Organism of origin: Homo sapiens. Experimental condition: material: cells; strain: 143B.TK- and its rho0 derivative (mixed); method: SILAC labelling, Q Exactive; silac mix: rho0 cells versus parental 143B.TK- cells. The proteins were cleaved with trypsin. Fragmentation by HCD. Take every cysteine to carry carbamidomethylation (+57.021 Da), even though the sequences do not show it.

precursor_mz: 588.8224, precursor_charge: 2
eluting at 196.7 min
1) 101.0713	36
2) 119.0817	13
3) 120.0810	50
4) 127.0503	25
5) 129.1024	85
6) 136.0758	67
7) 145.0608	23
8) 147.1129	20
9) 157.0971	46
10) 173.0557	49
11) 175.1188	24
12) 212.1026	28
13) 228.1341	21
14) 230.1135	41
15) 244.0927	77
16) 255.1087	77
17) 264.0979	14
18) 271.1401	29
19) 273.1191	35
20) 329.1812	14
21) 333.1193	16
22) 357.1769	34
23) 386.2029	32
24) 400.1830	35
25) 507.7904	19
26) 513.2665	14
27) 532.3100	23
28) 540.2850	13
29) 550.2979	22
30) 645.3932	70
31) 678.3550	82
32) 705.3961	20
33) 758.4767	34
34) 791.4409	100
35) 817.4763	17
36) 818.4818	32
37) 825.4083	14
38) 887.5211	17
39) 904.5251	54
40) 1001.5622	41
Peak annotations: 175.1188 [y1 +R] | 550.2979 [y4 +DFL] | 678.3550 [y5 +Q] | 791.4409 [y6 +I] | 904.5251 [y7 +I] | 145.0608 [b1 +[Carbamyl]-T] | 273.1191 [b2 +Q] | 386.2029 [b3 +I] | 507.7904 [y8-H2O^2+] | 255.1087 [b2-H2O] | 357.1769 [int. IQD] | 101.0713 [immonium Q] | 120.0810 [immonium F]
Suggested sequence: [Carbamyl]-TQIIQDFLR
Confidence: 99%
Mods: carbamylation on the N-terminus
Molecular formula: C52H85N15O16
Monoisotopic mass: 1175.6299 Da
Matched intensity: 40%
Bonds covered: 6 of 8
Source protein: DNA ligase 3 (LIG3, P49916)
Observed mass: 1175.630 Da
Order taken from the database: D6-L8